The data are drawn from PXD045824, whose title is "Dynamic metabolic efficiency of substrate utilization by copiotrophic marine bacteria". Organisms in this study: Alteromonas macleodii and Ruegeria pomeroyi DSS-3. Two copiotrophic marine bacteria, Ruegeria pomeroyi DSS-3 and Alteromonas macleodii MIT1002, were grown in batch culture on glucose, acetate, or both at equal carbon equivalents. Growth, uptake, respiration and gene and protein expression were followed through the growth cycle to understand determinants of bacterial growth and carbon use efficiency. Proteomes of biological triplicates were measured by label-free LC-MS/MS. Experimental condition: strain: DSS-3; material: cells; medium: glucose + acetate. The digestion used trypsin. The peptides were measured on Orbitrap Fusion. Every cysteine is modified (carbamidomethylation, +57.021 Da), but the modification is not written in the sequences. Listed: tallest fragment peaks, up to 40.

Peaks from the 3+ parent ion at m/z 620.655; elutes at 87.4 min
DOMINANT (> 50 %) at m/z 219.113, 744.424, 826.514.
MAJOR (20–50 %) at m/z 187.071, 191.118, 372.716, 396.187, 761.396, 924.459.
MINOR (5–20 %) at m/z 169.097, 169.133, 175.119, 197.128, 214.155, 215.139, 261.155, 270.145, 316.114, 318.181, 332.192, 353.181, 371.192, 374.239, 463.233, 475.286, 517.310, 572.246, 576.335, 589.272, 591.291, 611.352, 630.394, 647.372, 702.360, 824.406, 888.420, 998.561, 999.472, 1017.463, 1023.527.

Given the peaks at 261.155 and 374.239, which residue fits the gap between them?
A difference of 113.084 is observed; it matches leucine or isoleucine (L/I), residue mass 113.084.

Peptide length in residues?
19 residues long.

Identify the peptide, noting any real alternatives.
QAGFAGGLGEEVPATTLNK - very strong

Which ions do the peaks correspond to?
y2 at 261.155 | internal PAT at 270.145 | internal GEE at 316.114 | internal PATT at 371.192 | y7^2 at 372.716 | y3 at 374.239 | y4 at 475.286 | b7-NH3 at 572.246 | y5 at 576.335 | b7 at 589.272 | y6 at 647.372 | b8 at 702.360 | y7 at 744.424 | b10 at 888.420 | b11 at 1017.463

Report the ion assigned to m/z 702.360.
It is b8 at m/z 702.360: the first 8 residues (QAGFAGGL), charge 1+.

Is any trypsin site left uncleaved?
There are none.

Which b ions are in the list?
b7, b8, b10 and b11.